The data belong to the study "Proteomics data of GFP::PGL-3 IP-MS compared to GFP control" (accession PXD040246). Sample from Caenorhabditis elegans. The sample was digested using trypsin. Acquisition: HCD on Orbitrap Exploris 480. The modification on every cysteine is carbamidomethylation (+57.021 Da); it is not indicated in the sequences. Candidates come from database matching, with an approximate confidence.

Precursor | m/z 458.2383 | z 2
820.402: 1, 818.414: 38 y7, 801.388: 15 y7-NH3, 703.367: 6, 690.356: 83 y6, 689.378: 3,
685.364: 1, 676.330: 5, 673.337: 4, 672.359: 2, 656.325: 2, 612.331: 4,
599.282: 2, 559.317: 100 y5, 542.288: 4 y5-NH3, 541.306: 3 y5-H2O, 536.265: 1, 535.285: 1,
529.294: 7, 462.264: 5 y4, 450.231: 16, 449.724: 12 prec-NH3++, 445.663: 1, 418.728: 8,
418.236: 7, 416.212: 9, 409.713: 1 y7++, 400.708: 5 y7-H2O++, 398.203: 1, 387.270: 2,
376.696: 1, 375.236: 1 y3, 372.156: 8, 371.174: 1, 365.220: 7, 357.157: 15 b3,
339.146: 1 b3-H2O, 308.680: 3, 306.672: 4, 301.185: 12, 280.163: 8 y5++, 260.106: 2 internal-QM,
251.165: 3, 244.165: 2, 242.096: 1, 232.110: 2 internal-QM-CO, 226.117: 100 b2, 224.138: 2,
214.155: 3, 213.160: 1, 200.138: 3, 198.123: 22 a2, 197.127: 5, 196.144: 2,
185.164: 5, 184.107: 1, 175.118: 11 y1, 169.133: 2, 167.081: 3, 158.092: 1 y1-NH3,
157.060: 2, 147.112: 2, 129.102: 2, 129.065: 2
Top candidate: PQMPSSLR
P(correct): 0.99
Calculated mass: 914.4644 Da
Bond coverage: 6 of 7